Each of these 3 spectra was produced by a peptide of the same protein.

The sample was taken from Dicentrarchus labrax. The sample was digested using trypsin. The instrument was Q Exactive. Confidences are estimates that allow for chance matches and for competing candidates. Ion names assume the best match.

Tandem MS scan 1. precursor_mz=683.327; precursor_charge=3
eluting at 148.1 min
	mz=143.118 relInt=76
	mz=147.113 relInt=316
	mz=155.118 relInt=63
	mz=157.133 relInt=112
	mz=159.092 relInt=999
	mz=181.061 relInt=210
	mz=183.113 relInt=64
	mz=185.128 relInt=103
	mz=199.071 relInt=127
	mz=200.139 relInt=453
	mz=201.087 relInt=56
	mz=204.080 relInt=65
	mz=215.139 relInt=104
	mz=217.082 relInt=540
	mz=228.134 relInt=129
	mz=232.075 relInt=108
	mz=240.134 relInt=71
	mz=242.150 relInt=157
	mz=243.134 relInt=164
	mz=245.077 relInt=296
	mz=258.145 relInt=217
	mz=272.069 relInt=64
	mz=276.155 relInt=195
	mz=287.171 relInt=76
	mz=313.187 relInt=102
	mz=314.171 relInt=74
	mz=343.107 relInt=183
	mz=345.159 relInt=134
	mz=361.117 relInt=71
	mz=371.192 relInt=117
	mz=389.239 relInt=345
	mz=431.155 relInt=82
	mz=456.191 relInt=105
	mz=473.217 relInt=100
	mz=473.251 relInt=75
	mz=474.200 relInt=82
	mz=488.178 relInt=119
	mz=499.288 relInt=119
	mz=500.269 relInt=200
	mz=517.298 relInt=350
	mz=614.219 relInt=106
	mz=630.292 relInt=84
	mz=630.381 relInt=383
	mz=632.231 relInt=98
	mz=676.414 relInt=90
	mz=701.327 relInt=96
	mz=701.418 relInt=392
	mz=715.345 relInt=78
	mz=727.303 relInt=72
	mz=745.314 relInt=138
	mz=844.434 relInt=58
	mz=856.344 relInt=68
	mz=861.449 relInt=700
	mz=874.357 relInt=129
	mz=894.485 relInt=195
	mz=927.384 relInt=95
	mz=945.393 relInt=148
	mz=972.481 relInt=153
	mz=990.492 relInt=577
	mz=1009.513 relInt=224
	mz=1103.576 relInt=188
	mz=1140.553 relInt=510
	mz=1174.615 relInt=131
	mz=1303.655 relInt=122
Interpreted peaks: 147.113 is y1 | 157.133 is int(AL-CO) | 159.092 is immonium W | 185.128 is int(AL) | 201.087 is int(EA) | 204.080 is int(C(+57.02)A-CO) | 215.139 is int(IE-CO) | 217.082 is a2 | 232.075 is int(C(+57.02)A) | 242.150 is int(LQ) | 243.134 is int(IE) | 245.077 is b2 | 258.145 is y2-H2O | 276.155 is y2 | 313.187 is int(ALQ) | 314.171 is int(IEA) | 343.107 is int(EC(+57.02)A-H2O) | 345.159 is int(C(+57.02)AL) | 361.117 is int(EC(+57.02)A) | 371.192 is int(QLE) | 389.239 is y3 | 431.155 is b3 | 473.217 is int(C(+57.02)ALQ) | 474.200 is int(ALEC(+57.02)) | 488.178 is b4 | 499.288 is y4-H2O | 500.269 is y4-NH3 | 517.298 is y4 | 614.219 is b6-H2O | 630.381 is y5 | 632.231 is b6 | 701.418 is y6 | 727.303 is b7-H2O | 745.314 is b7 | 856.344 is b8-H2O | 861.449 is y7 | 874.357 is b8 | 927.384 is b9-H2O | 945.393 is b9 | 972.481 is y8-H2O | 990.492 is y8 | 1103.576 is y9 | 1174.615 is y10 | 1303.655 is y11
Potential peptides:
#1 DEWGSGIEALEC(+57.02)ALQLEK, 0.99

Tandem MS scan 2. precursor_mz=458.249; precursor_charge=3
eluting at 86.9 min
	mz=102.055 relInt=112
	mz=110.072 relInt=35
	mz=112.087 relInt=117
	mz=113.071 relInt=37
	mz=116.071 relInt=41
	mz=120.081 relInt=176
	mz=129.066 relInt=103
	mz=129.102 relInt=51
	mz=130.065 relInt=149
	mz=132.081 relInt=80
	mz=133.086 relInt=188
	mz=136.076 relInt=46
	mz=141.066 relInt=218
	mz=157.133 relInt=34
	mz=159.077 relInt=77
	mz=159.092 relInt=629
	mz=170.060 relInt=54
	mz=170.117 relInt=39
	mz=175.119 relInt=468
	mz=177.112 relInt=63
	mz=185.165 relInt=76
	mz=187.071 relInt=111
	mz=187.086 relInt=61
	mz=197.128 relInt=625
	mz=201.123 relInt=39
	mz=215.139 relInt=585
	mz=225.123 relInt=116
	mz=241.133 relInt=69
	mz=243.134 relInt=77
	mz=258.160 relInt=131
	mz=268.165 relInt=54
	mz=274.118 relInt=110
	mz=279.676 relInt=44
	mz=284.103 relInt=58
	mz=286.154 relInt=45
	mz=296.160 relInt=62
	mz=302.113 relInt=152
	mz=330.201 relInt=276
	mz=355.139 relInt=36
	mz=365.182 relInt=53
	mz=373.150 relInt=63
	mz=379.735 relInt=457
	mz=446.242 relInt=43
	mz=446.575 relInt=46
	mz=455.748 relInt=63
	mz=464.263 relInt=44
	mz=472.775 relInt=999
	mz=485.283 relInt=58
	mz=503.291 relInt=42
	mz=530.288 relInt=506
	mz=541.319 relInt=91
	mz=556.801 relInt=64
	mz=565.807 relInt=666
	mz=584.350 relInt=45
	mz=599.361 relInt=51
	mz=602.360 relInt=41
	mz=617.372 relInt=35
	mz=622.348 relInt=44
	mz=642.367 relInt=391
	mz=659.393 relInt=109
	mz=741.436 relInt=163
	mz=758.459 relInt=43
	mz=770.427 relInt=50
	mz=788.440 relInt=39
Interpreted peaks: 102.055 is a1 | 112.087 is immonium R-NH3 | 159.077 is int(AD-CO) | 159.092 is immonium W | 175.119 is y1 | 187.071 is int(AD) | 201.123 is int(VT) | 215.139 is a2 | 225.123 is b2-H2O | 243.134 is b2 | 258.160 is int(WV-CO) | 274.118 is int(DW-CO) | 279.676 is y4^2 | 286.154 is int(WV) | 296.160 is b3-H2O | 302.113 is int(DW) | 330.201 is y5^2 | 373.150 is int(ADW) | 379.735 is y6^2 | 464.263 is y7-NH3^2 | 472.775 is y7^2 | 485.283 is int(TNLR) | 530.288 is y8^2 | 541.319 is y4-NH3 | 556.801 is y9-H2O^2 | 565.807 is y9^2 | 622.348 is y10^2 | 642.367 is y5-NH3 | 659.393 is y5 | 741.436 is y6-NH3 | 758.459 is y6
Potential peptides:
#1 ELADWVTNLRR, 0.99

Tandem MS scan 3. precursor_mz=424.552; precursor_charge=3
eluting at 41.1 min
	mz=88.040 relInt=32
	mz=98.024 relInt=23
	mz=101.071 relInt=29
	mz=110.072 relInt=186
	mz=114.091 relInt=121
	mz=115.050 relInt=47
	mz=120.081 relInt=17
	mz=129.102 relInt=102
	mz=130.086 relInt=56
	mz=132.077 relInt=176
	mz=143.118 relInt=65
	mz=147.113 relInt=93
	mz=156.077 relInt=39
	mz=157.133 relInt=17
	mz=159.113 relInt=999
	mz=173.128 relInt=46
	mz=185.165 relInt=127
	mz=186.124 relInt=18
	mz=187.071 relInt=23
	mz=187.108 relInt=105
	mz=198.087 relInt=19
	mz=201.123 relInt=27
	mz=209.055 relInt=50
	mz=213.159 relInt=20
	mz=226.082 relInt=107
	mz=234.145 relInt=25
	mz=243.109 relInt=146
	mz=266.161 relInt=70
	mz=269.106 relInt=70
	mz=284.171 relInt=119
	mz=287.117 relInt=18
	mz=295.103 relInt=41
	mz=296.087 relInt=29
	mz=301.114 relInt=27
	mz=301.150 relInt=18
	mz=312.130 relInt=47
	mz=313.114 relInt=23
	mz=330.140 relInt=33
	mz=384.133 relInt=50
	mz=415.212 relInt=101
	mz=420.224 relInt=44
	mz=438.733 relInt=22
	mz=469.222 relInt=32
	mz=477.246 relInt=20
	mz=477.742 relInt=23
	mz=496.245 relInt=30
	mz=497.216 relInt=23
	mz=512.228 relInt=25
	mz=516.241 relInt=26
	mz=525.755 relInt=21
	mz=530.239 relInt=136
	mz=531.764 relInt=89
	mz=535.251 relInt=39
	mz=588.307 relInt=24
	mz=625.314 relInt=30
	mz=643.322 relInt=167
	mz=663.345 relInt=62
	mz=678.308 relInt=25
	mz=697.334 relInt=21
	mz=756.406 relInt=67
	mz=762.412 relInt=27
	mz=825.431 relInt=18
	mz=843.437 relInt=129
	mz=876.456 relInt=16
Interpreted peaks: 88.040 is immonium D | 101.071 is immonium Q | 110.072 is immonium H | 129.102 is y1-H2O | 130.086 is y1-NH3 | 147.113 is y1 | 159.113 is a2 | 173.128 is int(SL-CO) | 187.108 is b2 | 201.123 is int(SL) | 243.109 is int(NQ) | 266.161 is y2-H2O | 269.106 is int(MH) | 284.171 is y2 | 301.150 is b3 | 312.130 is int(NQS-H2O) | 330.140 is int(NQS) | 384.133 is int(DMH) | 415.212 is y3 | 477.246 is y8-H2O^2 | 477.742 is y8-NH3^2 | 497.216 is int(LDMH) | 512.228 is y4-H2O | 516.241 is b5 | 530.239 is y4 | 625.314 is y5-H2O | 643.322 is y5 | 756.406 is y6 | 825.431 is y7-H2O | 843.437 is y7
Potential peptides:
#1 SVNQSLLDMHK, 0.99

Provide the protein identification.
Ferritin (LOC127351862, A0A8C4I394).

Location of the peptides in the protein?
DEWGSGIEALECALQLEK (89-106), SVNQSLLDMHK (107-117), ELADWVTNLRR (145-155).

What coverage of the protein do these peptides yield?
40 of 178 amino acid residues (22%).